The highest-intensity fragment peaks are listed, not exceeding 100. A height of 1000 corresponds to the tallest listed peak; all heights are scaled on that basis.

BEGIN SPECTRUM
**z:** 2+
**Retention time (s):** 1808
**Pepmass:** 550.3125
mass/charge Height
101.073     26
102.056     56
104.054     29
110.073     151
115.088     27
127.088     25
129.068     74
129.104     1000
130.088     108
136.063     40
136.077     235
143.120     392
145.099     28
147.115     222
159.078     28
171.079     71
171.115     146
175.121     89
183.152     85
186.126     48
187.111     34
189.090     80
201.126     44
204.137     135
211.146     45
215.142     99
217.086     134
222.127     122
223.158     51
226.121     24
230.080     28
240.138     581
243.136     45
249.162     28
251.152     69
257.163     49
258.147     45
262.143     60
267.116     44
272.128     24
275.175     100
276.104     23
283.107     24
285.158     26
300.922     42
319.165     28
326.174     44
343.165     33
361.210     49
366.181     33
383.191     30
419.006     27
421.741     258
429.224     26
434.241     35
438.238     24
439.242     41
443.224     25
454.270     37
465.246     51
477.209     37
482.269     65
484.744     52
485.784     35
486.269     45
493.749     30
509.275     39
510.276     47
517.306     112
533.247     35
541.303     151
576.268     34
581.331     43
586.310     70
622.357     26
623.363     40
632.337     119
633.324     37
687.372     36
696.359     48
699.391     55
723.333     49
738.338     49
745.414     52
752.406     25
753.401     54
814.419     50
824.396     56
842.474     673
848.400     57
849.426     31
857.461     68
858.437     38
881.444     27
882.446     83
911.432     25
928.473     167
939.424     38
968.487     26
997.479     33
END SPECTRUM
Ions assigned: y(1) +K (147.115), y(2) +D (262.143), y(3) +V (361.210), y(5) +GV (517.306), y(6) +D (632.337), y(7) +I (745.414), y(8) +P (842.474), y(8)++ (421.741), y(9)++ +K (485.784), b(2) +EK (258.147), y(1)-H2O (129.104), y(1)-NH3 (130.088), b(2)-H2O (240.138), a(1) (102.056), prec-H2O++ (541.303), internal DGV (272.128), internal PID (326.174), internal KPID (454.270), internal PIDGV (482.269)
Top hit: EKPIDGVVDK
Confidence in the match: very strong
Close rivals: none
Modifications: none
Formula: C48H82N12O17
Theoretical neutral mass: 1098.5921 Da
Error: +16.7 ppm
Explained intensity: 44%
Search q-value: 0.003
Precursor neutral mass: 1098.610 Da
Residues the ladder does not order: G6-V7

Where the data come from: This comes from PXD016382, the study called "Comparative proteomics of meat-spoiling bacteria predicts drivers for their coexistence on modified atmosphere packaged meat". Conditions of this sample: material: bacterial cells; medium: meat simulation medium; time: exponential growth phase. Proteins were digested with trypsin. Fragmentation was carried out by HCD, with Q Exactive HF-X as the instrument.